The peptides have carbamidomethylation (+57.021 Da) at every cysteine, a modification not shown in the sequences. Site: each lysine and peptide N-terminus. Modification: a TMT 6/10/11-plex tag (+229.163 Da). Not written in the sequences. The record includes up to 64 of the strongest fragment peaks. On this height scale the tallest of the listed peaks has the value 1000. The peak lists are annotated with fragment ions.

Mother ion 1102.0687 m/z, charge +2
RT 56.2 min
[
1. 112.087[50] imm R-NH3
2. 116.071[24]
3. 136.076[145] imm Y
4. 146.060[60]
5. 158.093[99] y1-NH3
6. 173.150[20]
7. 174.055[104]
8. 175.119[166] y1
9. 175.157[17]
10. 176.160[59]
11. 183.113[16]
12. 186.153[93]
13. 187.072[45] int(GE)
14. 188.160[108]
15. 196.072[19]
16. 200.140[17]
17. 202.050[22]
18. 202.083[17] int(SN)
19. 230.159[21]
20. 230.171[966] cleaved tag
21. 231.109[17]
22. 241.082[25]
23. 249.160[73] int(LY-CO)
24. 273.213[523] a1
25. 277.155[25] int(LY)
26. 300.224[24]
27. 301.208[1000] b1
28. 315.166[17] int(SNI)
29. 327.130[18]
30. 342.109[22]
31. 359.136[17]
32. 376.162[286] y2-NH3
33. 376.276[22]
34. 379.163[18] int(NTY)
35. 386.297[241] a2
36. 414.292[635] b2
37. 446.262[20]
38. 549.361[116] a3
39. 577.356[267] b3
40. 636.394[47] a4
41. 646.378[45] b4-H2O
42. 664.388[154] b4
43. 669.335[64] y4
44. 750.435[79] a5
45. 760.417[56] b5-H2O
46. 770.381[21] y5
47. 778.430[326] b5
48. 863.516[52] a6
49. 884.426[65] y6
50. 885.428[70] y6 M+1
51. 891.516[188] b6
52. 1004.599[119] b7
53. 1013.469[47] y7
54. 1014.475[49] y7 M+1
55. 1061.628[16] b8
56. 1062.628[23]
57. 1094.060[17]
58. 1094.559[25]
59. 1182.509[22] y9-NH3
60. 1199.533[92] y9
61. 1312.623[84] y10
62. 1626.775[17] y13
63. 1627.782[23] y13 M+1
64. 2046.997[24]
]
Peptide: ALYSNILGEENTYLW(+31.99)R
Posterior probability: 90%
Theoretical neutral mass: 2202.1160 Da | Mass error: +3.1 ppm | Share of listed intensity explained: 88% | From protein: Solute carrier family 25 member 3 (Slc25a3, Q8VEM8) | Position in protein: 141-156 | Organism: Mus musculus | Measured neutral mass: 2202.123 Da | Stretches of unproven order: Y13-W15

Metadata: The sample was taken from Mus musculus. The sample: strain: C57BL/6 background; material: tibialis anterior muscle; health: mixed: healthy and Duchenne muscular dystrophy models; time: 80 weeks of age; multiplexed genotypes: wild type, mdx, mdx52 (3 mice each); fraction: IEF fraction 53. Digestion protease: trypsin. The instrument was Q Exactive, and the fragmentation method was HCD.